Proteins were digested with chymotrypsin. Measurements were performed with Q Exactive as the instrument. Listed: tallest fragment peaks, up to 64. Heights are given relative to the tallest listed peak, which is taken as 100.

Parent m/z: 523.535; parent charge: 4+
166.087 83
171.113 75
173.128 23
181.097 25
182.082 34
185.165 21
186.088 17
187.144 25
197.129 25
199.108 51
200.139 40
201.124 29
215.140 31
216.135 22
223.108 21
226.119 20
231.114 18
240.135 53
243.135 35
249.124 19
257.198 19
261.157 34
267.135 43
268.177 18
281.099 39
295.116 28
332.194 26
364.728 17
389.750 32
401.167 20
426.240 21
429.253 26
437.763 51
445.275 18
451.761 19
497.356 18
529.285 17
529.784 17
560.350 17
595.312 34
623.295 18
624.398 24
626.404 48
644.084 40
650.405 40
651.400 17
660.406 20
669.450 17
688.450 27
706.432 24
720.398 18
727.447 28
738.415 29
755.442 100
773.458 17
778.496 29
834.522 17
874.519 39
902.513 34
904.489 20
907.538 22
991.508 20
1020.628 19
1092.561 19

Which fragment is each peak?
| m/z | ion |
|---|---|
| 261.157 | y2+ +KN |
| 332.194 | y3+ +A |
| 445.275 | y4+ +L |
| 660.406 | y6+ +SK |
| 904.489 | y8+ +DE |
| 991.508 | y9+ +S |
| 1092.561 | y10+ +T |
| 595.312 | y11++ +P |
| 497.356 | b4+ |
| 626.404 | b5+ +E |
| 755.442 | b6+ +E |
| 902.513 | b7+ +F |
| 451.761 | b7++ |
| 268.177 | b2-NH3+ |
| 738.415 | b6-NH3+ |
| 727.447 | a6+ |
| 874.519 | a7+ |
| 401.167 | int. PTSD |

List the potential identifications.
* KRVLEEFPTSDESKLAKN (99%)